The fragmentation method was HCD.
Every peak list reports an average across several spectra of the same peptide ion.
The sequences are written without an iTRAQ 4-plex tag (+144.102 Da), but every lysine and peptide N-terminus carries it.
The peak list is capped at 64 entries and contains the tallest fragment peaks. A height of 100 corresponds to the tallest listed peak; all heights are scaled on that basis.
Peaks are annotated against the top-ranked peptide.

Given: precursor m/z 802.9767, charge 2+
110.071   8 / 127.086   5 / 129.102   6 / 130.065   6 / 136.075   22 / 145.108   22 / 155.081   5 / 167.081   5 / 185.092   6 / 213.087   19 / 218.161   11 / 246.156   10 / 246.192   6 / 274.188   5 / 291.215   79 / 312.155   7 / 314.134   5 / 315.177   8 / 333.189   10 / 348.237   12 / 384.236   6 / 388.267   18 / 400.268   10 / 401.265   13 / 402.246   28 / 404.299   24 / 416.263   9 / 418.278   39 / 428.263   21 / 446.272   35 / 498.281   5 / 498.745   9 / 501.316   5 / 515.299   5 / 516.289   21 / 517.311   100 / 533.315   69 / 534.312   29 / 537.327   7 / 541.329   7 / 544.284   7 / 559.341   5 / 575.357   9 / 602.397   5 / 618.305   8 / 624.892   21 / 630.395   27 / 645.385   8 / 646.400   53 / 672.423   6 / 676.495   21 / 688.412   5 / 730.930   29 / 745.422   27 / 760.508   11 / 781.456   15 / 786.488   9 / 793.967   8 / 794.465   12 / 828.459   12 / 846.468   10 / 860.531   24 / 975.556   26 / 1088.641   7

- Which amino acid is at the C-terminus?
  Lysine, written K.

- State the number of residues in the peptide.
  It has 12 residues.

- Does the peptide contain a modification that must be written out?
  None to report.

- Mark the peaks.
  [(145.108, "cleaved tag"), (218.161, "a1"), (246.156, "b1"), (274.188, "y1-NH3"), (291.215, "y1"), (315.177, "b2-H2O"), (333.189, "b2"), (401.265, "y2-H2O"), (402.246, "y2-NH3"), (418.278, "a3"), (428.263, "b3-H2O"), (446.272, "b3"), (515.299, "y3-H2O"), (516.289, "y3-NH3"), (517.311, "b4"), (533.315, "y3"), (534.312, "y3 isotope"), (602.397, "a5"), (630.395, "b5"), (646.400, "y4"), (745.422, "b6"), (793.967, "p-H2O 2+"), (794.465, "p-NH3 2+"), (828.459, "b7-H2O"), (846.468, "b7"), (860.531, "y6"), (975.556, "y7"), (1088.641, "y8")]

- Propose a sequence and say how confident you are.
  1. TSIAIDTIINQK 0.99

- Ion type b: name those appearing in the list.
  b1, b2, b3, b4, b5, b6 and b7.

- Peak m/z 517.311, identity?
  Identity of m/z 517.311: b4 - the first 4 residues (TSIA), charge 1+.

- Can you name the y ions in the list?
  y1, y3, y4, y6, y7 and y8.